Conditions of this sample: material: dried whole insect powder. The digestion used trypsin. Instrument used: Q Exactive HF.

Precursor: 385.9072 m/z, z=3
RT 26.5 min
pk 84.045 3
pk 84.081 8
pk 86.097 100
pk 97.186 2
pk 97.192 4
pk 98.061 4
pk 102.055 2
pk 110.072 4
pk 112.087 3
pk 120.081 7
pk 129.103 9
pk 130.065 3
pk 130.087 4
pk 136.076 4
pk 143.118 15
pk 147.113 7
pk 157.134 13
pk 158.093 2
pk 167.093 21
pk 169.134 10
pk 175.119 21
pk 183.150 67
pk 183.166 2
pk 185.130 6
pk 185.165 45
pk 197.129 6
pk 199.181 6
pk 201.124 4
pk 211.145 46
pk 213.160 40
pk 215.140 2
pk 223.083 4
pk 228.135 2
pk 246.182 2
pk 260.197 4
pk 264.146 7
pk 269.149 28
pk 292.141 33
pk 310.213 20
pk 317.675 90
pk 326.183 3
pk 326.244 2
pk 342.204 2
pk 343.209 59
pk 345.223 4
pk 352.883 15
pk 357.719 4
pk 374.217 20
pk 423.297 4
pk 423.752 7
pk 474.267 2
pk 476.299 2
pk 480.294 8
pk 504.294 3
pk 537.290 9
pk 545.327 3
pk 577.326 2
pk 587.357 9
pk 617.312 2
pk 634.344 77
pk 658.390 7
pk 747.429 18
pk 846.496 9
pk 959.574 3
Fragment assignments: 175.119 y1+ +R, 343.209 y3+ +PA, 537.290 y4+ +H[Carbamidomethyl], 269.149 y4++, 634.344 y5+ +P, 317.675 y5++, 747.429 y6+ +L, 374.217 y6++, 846.496 y7+ +V, 423.752 y7++, 959.574 y8+ +L, 480.294 y8++, 352.883 y9+++ +P, 197.129 b2+ +VP, 310.213 b3+ +L, 158.093 y1-NH3+, 326.183 y3-NH3+, 617.312 y5-NH3+, 169.134 a2+, 183.150 int. PL-CO, 185.165 int. LV-CO, 211.145 int. PL, 213.160 int. LV, 264.146 int. PH[Carbamidomethyl]-CO, 292.141 int. PH[Carbamidomethyl], 326.244 int. LVL, 423.297 int. PLVL, 504.294 int. VLPH[Carbamidomethyl], 86.097 immonium L/I, 110.072 immonium H, 112.087 immonium R-NH3
Proposed sequence: VPLVLPH[Carbamidomethyl]PAR
Confidence: probable
Theoretical neutral mass: 1154.6924 Da; Intensity explained: 81%; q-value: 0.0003; Protein match: Vitellogenin A (VgA, A0A1L5LBJ0); Precursor neutral mass: 1154.700 Da; Stretches of unproven order: P8-A9